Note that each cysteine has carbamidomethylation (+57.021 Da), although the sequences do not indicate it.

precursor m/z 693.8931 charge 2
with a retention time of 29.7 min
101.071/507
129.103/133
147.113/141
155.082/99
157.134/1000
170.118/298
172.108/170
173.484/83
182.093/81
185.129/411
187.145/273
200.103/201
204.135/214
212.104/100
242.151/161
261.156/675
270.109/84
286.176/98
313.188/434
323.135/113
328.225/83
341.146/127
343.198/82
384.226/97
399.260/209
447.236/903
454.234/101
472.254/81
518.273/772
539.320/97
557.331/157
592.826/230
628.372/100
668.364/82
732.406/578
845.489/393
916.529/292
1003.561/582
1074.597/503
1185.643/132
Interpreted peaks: 101.071 imm. Q, 129.103 y(1)-H2O, 147.113 y(1), 157.134 a(2), 172.108 internal-QA-CO, 185.129 b(2), 200.103 internal-QA, 204.135 y(2), 242.151 internal-LQ, 261.156 y(3), 286.176 internal-K[hydroxyisobutyryl]A, 313.188 b(3), 328.225 internal-LK[hydroxyisobutyryl], 343.198 internal-ASAL, 384.226 b(4), 399.260 internal-ALK[hydroxyisobutyryl], 447.236 y(4), 454.234 b(5)-NH3, 472.254 internal-K[hydroxyisobutyryl]AW, 518.273 y(5), 592.826 y(11)-H2O(2+), 732.406 y(6), 845.489 y(7), 916.529 y(8), 1003.561 y(9), 1074.597 y(10)
ID: ALQASALK[hydroxyisobutyryl]AWGGK
Assignment confidence: probable
Elemental formula: C63H103N17O18 | Monoisotopic mass: 1385.7667 Da | Error: +3.6 ppm | Cleavages seen: 11 of 12 | Order not shown by the fragments: A1-L2

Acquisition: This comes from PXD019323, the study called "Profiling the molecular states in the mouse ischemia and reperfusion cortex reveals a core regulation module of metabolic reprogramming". The sample under study is from Mus musculus. Cleaved with trypsin. Mass spectrometer: Q Exactive Plus. Fragmentation method: HCD.